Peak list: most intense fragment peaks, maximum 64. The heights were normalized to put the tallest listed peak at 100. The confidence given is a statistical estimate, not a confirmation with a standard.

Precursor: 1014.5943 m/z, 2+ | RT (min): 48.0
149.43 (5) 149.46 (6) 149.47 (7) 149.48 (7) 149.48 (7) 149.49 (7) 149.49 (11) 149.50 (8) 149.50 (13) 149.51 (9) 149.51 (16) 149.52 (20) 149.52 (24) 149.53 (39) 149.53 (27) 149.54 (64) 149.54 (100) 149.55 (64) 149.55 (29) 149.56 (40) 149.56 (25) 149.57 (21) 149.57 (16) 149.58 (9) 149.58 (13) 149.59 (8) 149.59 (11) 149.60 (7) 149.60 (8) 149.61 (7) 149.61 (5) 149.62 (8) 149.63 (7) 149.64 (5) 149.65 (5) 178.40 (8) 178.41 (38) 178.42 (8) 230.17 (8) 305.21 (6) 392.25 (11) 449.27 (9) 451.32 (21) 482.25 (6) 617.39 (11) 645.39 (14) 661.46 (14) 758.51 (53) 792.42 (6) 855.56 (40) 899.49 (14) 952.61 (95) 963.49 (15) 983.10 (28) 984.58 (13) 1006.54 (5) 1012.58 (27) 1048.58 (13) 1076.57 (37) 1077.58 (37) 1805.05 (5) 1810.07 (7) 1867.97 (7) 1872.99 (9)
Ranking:
- [TMTpro]-SGPVM[Oxidation]GGGLPPPPIK[TMTpro], 0.99
Elemental formula: C80[13C]14H156N18[15N]4O24S
Precursor error: +0.3 ppm
Explained intensity: 35%
Bonds covered: 10 of 14
Protein match: YTH domain-containing family protein 1 (YTHDF1, Q9BYJ9)
Species: Homo sapiens
Peak labels: 952.61 is y6; 758.51 is y4; 855.56 is y5; 1077.58 is b9 13C; 1076.57 is b9; 1012.58 is b9-CH4SO; 451.32 is y1; 963.49 is b8; 899.49 is b8-CH4SO; 661.46 is y3; 645.39 is b4; 1048.58 is a9; 392.25 is b1; 617.39 is a4; 449.27 is b2; 305.21 is intact tag; 792.42 is b5

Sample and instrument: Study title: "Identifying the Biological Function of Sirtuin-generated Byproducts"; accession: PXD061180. Organism: Homo sapiens. Sample details: strain: HCT116; material: cell lysate; extract: soluble fraction after 48-58 °C heat gradient; multiplexed treatments: water control, O-acetyl-ADP-ribose, ADP-ribose, nicotinamide, NAD, AMP (1 mM each). Protein cleavage by trypsin. Fragmentation by HCD; spectra measured on Orbitrap Fusion Lumos.